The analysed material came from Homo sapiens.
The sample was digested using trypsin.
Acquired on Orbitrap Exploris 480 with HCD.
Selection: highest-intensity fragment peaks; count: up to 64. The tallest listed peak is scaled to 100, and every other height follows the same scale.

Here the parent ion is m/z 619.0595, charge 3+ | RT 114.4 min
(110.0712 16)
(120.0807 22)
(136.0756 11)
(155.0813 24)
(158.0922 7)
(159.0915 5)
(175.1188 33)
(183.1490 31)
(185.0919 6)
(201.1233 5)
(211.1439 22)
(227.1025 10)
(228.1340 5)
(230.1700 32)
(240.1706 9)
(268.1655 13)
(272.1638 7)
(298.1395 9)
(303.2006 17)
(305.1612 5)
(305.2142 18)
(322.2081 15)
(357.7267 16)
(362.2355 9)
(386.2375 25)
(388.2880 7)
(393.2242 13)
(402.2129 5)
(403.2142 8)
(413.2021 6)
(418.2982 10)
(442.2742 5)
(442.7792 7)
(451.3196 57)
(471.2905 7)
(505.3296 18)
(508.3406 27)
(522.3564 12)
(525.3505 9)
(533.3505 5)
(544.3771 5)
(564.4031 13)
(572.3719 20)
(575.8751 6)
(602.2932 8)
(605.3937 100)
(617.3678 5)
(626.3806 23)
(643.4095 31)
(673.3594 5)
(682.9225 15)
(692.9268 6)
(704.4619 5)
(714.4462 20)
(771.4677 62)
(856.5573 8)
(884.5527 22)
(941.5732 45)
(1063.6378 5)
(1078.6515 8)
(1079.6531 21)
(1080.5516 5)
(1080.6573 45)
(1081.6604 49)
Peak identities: int GLG (228.1340), int LGP (268.1655), y3^2+ (303.2006), whole tag (305.2142), b1 (362.2355), y1 (451.3196), y2 (508.3406), a3 (544.3771), b3 (572.3719), y3 (605.3937), b4 (643.4095), y4 (704.4619), b5 (714.4462), b6 (771.4677), a7 (856.5573), b7 (884.5527), b8 (941.5732)
Top candidate: (tmtpro)-GPLAAGLGPLVPGK(tmtpro)
Reliability: 99%
Alternatives: none found
Monoisotopic mass: 1854.1588 Da
Cleavages seen: 11 of 13
From protein: Transcription factor MafG (MAFG, O15525)
Location: 131-144
Neutral mass: 1854.157 Da
Residues the ladder does not order: P2-L3, P9-L10